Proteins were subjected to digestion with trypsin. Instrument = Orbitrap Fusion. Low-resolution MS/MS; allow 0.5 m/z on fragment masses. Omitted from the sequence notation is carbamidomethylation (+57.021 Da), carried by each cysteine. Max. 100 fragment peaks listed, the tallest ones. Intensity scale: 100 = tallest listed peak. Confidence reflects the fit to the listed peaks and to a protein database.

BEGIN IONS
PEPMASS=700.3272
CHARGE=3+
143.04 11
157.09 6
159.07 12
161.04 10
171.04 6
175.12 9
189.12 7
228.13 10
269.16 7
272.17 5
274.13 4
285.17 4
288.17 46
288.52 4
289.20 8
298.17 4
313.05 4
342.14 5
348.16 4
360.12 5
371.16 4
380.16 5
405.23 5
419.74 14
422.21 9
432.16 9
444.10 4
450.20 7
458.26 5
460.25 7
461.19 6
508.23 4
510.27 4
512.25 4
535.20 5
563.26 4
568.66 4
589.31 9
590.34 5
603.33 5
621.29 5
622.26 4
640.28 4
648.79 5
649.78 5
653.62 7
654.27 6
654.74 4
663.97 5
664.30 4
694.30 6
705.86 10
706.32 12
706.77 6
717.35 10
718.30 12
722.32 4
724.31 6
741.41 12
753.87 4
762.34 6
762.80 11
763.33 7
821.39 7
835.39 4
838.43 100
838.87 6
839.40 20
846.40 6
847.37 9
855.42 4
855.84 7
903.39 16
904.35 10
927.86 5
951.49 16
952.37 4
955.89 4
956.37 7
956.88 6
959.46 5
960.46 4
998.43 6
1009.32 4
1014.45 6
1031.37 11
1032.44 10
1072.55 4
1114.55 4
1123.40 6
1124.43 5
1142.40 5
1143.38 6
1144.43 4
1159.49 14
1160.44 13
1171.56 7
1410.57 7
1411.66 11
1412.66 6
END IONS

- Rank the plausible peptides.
  STGGSWIGGHQQWQEGDLR
Certainty: high

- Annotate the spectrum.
    288.17 y2
  903.39 y7
  1159.49 y9
  159.07 imm(W)
  718.30 a8
  706.32 y12++
  762.80 y13++
  1031.37 y8
  228.13 b3-H2O
  717.35 y6
  161.04 a2
  904.35 y7 isotope
  175.12 y1
  589.31 y5
  189.12 b2
  460.25 y4
  1410.57 y12
  1014.45 y8-NH3
  171.04 b2-H2O
  157.09 y1-H2O
  648.79 y10++
  955.89 y17++
  855.42 y14++

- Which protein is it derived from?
  Glycoside hydrolase, family 57 (Tery_2345, Q112K9), residues 332 to 350.